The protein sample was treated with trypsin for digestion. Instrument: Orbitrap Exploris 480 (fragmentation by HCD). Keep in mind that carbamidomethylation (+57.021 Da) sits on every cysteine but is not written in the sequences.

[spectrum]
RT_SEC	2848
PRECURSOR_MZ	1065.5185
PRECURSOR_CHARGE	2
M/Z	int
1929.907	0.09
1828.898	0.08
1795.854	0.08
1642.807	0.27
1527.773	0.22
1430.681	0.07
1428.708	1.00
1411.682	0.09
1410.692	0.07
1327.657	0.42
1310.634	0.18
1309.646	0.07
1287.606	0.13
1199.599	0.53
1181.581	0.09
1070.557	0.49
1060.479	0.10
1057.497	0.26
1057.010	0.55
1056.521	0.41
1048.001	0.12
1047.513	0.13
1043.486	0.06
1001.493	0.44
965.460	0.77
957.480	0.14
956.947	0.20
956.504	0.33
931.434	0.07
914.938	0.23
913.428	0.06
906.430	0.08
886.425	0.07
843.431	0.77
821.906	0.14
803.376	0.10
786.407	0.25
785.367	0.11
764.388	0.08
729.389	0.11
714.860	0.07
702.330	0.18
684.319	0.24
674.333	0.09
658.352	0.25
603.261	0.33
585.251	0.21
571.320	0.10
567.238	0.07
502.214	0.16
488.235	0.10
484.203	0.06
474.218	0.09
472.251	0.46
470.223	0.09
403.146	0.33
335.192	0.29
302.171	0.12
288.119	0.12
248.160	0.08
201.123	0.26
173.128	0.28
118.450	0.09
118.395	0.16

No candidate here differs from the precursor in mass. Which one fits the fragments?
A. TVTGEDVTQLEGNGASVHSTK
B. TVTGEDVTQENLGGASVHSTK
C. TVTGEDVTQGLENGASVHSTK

TVTGEDVTQENLGGASVHSTK, listed as B. Matched ions (b and y): 29 for A, 31 for B and 28 for C.

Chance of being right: 0.99
Fragment matches: 248.160 y2 | 335.192 y3 | 472.251 y4 | 571.320 y5 | 658.352 y6 | 729.389 y7 | 786.407 y8 | 843.431 y9 | 1070.557 y11 | 1199.599 y12 | 1327.657 y13 | 1428.708 y14 | 714.860 y14++ | 1527.773 y15 | 764.388 y15++ | 1642.807 y16 | 821.906 y16++ | 886.425 y17++ | 914.938 y18++ | 1929.907 y19 | 965.460 y19++ | 201.123 b2 | 302.171 b3 | 488.235 b5 | 603.261 b6 | 702.330 b7 | 803.376 b8 | 931.434 b9 | 1060.479 b10 | 1287.606 b12 | 1795.854 b18 | 1181.581 y12-H2O | 1309.646 y13-H2O | 1310.634 y13-NH3 | 1410.692 y14-H2O | 1411.682 y14-NH3 | 906.430 y18-NH3++ | 956.947 y19-NH3++ | 470.223 b5-H2O | 585.251 b6-H2O | 684.319 b7-H2O | 785.367 b8-H2O | 913.428 b9-H2O | 173.128 a2 | 674.333 a7 | 1056.521 p-H2O++ | 1057.010 p-NH3++ | 288.119 int TGE | 403.146 int TGED